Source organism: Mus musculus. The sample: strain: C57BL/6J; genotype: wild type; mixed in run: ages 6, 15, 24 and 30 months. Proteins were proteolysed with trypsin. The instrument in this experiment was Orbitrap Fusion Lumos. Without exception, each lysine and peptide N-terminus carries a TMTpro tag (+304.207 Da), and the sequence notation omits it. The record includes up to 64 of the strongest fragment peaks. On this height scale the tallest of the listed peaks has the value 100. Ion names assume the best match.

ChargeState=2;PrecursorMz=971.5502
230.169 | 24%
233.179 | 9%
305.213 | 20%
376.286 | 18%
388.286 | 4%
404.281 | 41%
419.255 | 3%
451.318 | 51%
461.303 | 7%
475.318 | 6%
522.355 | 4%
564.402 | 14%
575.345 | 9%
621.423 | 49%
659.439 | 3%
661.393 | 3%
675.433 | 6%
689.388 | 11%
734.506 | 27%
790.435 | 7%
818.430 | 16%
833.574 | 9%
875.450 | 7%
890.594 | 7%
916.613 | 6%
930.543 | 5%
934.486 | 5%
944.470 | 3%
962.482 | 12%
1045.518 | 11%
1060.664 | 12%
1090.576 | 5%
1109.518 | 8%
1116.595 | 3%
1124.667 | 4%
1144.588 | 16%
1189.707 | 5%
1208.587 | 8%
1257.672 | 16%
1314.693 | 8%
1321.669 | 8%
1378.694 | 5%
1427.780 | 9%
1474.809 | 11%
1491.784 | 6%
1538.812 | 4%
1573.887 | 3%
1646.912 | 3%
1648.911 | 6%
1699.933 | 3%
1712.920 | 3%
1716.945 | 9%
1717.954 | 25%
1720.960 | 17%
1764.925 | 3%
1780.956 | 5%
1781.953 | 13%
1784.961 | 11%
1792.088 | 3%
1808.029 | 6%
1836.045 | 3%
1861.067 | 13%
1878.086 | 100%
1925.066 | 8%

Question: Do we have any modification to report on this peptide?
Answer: Yes, the following: oxidation on M8.

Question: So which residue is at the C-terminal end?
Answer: Lysine, K.

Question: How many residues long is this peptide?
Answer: Peptide length = 13 residues.

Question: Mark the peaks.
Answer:
m/z 451.318: y1
m/z 621.423: y3
m/z 404.281: b1
m/z 734.506: y4
m/z 305.213: tag ion
m/z 376.286: a1
m/z 1144.588: b9-CH4SO
m/z 818.430: b5
m/z 1257.672: b10-CH4SO
m/z 564.402: y2
m/z 1060.664: y8-CH4SO
m/z 962.482: b7
m/z 1045.518: b8-CH4SO
m/z 1474.809: y12-CH4SO
m/z 689.388: b4
m/z 1427.780: b12-CH4SO
m/z 575.345: b3
m/z 833.574: y5
m/z 1314.693: b11-CH4SO
m/z 1321.669: b10
m/z 1109.518: b8
m/z 1208.587: b9
m/z 875.450: b6
m/z 790.435: a5
m/z 461.303: b2
m/z 1491.784: b12
m/z 916.613: y6-CH4SO
m/z 1378.694: b11
m/z 934.486: a7
m/z 1189.707: y9-CH4SO
m/z 1538.812: y12
m/z 1124.667: y8
m/z 661.393: a4
m/z 944.470: b7-H2O

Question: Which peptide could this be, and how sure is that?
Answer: VGNNEGSM(ox)VLGLK, high

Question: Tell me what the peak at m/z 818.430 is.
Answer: The annotation at m/z 818.430 is b5, which stands for the first 5 residues (VGNNE), charge 1+.

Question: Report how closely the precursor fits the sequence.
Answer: Since the calculated m/z is 971.5498, the error works out to +0.4 ppm.

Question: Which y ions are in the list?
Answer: y1, y2, y3, y4, y5, y8 and y12.

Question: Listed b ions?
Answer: b1, b2, b3, b4, b5, b6, b7, b8, b9, b10, b11 and b12.